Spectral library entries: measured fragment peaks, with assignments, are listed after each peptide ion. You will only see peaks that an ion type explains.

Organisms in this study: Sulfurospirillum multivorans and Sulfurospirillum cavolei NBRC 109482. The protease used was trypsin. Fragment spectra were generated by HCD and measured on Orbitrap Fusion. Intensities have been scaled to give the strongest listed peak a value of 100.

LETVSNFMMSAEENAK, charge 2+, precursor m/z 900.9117
mass:120.081 | intensity:37 | assignment:imm. F
mass:129.102 | intensity:97 | assignment:y1-H2O
mass:130.086 | intensity:35 | assignment:y1-NH3
mass:147.113 | intensity:100 | assignment:y1
mass:201.123 | intensity:38 | assignment:y2-NH3
mass:215.139 | intensity:53 | assignment:a2
mass:243.134 | intensity:98 | assignment:b2
mass:326.171 | intensity:64 | assignment:b3-H2O
mass:332.193 | intensity:28 | assignment:y3
mass:344.182 | intensity:67 | assignment:b3
mass:425.239 | intensity:29 | assignment:b4-H2O
mass:461.236 | intensity:33 | assignment:y4
mass:590.278 | intensity:33 | assignment:y5
mass:661.316 | intensity:36 | assignment:y6
mass:748.348 | intensity:80 | assignment:y7
mass:879.389 | intensity:74 | assignment:y8
mass:1010.430 | intensity:87 | assignment:y9
mass:1157.497 | intensity:45 | assignment:y10
mass:1271.543 | intensity:30 | assignment:y11
mass:1358.573 | intensity:83 | assignment:y12
Confidence in the match: confident, 99%